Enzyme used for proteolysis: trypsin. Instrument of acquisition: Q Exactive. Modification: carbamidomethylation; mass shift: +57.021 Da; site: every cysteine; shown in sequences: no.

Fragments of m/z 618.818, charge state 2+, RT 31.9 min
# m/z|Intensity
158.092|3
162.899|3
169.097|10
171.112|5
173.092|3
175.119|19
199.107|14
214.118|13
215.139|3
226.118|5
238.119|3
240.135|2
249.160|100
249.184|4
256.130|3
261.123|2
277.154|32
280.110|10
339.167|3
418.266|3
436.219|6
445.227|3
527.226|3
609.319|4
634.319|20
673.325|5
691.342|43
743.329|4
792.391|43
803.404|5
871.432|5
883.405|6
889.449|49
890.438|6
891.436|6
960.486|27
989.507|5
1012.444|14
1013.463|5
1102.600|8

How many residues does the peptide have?
12 residues.

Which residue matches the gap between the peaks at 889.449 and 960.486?
Spacing 71.037 -> alanine (A), residue mass 71.037.

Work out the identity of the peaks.
169.097 [int(AP)] | 171.112 [int(PT-CO)] | 199.107 [int(PT)] | 238.119 [int(PTG-H2O)] | 249.160 [a2] | 256.130 [int(PTG)] | 261.123 [y2-NH3] | 277.154 [b2] | 436.219 [y4] | 445.227 [y9++] | 634.319 [y6] | 673.325 [y7-H2O] | 691.342 [y7] | 792.391 [y8] | 871.432 [y9-H2O] | 889.449 [y9] | 960.486 [y10]

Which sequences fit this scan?
YIAPTGPTGTMK (prob. 0.99)

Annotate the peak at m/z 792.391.
m/z 792.391 is assigned as y8, that is, the last 8 residues (TGPTGTMK), charge 1+.

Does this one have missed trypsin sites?
No, none.

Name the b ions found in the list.
b2.